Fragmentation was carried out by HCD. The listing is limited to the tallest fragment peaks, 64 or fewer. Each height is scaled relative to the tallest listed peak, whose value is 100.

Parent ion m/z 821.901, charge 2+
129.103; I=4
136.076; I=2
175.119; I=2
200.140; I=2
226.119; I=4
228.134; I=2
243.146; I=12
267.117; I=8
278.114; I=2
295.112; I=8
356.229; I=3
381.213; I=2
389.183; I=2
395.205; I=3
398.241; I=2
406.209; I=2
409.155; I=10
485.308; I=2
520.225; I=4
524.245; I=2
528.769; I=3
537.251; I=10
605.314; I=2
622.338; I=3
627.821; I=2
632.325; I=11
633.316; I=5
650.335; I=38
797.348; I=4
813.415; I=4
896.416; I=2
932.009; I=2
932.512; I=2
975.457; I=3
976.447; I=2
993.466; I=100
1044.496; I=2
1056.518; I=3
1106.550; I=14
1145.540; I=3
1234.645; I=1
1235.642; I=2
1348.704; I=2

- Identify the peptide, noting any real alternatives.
  MYNKIPVGSEEGYR (0.99)

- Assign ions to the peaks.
  136.076 (Imm-Y), 175.119 (y1), 243.146 (internal NK), 267.117 (a2), 278.114 (internal YN), 295.112 (b2), 356.229 (internal NKI), 395.205 (y3), 406.209 (internal YNK), 409.155 (b3), 520.225 (b4-NH3), 524.245 (y4), 537.251 (b4), 622.338 (a5), 632.325 (b5-H2O), 650.335 (b5), 797.348 (y7), 896.416 (y8), 975.457 (y9-H2O), 976.447 (y9-NH3), 993.466 (y9), 1106.550 (y10), 1234.645 (y11), 1235.642 (y11 iso1)